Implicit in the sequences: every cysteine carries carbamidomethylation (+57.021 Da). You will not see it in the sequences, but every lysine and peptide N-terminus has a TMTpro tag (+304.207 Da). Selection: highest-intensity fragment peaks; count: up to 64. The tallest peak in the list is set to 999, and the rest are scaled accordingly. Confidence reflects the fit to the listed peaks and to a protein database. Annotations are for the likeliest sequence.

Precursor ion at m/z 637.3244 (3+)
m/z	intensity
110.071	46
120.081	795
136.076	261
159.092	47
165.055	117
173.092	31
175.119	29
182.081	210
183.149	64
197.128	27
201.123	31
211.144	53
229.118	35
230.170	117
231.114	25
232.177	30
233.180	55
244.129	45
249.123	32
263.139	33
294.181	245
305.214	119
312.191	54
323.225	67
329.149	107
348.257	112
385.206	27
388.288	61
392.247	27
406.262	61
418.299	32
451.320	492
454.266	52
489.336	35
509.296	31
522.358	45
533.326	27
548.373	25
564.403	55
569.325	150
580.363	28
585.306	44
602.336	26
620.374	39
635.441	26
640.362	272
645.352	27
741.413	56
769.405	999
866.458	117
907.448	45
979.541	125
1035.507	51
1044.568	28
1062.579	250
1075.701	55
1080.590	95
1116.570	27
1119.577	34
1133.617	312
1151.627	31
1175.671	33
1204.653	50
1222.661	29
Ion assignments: 182.081 is y1; 329.149 is y2; 406.262 is b1; 569.325 is b2; 640.362 is b3; 769.405 is b4; 866.458 is b5; 979.541 is b6; 1080.590 is b7; 1151.627 is b8; 1222.661 is b9; 1062.579 is b7-H2O; 1133.617 is b8-H2O; 1204.653 is b9-H2O; 741.413 is a4; 173.092 is int(TA); 183.149 is int(PL-CO); 201.123 is int(VE-CO); 211.144 is int(PL); 229.118 is int(VE); 244.129 is int(TAA); 294.181 is int(PLT-H2O); 312.191 is int(PLT); 454.266 is int(PLTAA); 585.306 is int(PLTAAM); 120.081 is immonium F; 136.076 is immonium Y; 305.214 is intact tag
Matches:
- TYAEPLTAAMVEFY (confidence 99%)
PTMs: only the fixed ones | Chemical formula: C83[13C]7H133N15[15N]2O26S | Calculated mass: 1908.9504 Da | Mass error: +0.5 ppm | Share of listed intensity explained: 70% | Cleavages seen: 11 of 13 | Peptide ends: one end was not made by the enzyme

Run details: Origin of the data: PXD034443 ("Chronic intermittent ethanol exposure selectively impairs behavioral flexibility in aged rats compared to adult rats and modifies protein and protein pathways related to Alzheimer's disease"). Taxonomy: Rattus norvegicus. Sample conditions: material: hippocampus; time: young adult (8 weeks old at start); tmt mix: ethanol gavage and water gavage rats; fraction: 23. The protein sample was treated with trypsin for digestion. Data acquired on Q Exactive HF.